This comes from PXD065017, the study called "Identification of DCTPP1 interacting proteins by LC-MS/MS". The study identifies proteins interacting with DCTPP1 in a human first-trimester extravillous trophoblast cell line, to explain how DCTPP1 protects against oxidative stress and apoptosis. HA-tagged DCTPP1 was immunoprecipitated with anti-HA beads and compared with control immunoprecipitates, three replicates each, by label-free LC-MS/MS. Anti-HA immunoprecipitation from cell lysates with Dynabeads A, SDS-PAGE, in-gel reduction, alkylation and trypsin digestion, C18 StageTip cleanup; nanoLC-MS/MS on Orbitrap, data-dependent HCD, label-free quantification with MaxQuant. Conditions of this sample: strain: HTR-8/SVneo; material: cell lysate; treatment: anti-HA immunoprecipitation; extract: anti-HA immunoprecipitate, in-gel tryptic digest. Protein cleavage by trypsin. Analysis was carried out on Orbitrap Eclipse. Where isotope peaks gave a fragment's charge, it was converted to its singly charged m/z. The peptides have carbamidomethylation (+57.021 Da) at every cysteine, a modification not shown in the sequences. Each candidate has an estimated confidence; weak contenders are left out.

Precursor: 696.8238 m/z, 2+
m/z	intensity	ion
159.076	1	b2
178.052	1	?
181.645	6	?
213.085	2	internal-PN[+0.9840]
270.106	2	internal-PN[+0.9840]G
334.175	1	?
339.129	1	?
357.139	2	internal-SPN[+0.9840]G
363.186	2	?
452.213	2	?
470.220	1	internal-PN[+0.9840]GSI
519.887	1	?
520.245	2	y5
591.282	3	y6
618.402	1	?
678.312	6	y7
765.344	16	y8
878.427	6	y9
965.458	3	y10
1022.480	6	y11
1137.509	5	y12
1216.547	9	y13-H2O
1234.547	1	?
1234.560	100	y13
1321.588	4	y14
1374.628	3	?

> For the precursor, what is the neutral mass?
1391.633 Da, found by subtracting 1.00728 from the m/z and multiplying the difference by 2.

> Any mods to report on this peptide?
Affirmative: deamidation on N4.

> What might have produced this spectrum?
ASPN[+0.9840]GSISSAGNSSR
Confidence: very strong